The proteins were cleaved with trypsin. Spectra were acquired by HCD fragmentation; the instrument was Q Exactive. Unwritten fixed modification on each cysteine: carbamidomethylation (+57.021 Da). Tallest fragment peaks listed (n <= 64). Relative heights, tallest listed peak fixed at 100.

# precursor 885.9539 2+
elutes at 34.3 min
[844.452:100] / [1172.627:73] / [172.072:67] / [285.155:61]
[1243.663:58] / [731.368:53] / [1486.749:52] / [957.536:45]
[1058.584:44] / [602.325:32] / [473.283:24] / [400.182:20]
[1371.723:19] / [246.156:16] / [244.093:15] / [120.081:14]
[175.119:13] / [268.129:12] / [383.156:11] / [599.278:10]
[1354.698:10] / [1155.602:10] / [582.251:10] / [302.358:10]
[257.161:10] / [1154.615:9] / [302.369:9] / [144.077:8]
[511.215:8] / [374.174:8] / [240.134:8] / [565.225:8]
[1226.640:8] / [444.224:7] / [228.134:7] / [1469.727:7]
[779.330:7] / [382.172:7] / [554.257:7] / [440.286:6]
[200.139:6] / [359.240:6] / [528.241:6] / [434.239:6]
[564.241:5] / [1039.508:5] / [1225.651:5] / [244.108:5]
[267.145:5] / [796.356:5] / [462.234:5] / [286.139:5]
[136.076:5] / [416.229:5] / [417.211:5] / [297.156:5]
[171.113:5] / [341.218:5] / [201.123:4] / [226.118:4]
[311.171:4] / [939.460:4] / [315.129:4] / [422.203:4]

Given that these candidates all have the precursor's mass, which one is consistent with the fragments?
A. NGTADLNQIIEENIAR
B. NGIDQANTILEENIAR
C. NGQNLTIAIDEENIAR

NGIDQANTILEENIAR (B). Ion matches (b and y): 9 for A, 18 for B and 7 for C.

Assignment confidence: firm, 99%
What each peak is: 175.119 [y1]; 246.156 [y2]; 359.240 [y3]; 473.283 [y4]; 602.325 [y5]; 731.368 [y6]; 844.452 [y7]; 957.536 [y8]; 1058.584 [y9]; 1172.627 [y10]; 1243.663 [y11]; 1371.723 [y12]; 1486.749 [y13]; 172.072 [b2]; 285.155 [b3]; 400.182 [b4]; 528.241 [b5]; 599.278 [b6]; 1154.615 [y10-H2O]; 1155.602 [y10-NH3]; 1225.651 [y11-H2O]; 1226.640 [y11-NH3]; 1354.698 [y12-NH3]; 1469.727 [y13-NH3]; 267.145 [b3-H2O]; 268.129 [b3-NH3]; 382.172 [b4-H2O]; 383.156 [b4-NH3]; 511.215 [b5-NH3]; 582.251 [b6-NH3]; 796.356 [b8-H2O]; 144.077 [a2]; 257.161 [a3]; 171.113 [internal-GI]; 200.139 [internal-NI-CO]; 228.134 [internal-NI]; 244.093 [internal-DQ]; 286.139 [internal-GID]; 315.129 [internal-DQA]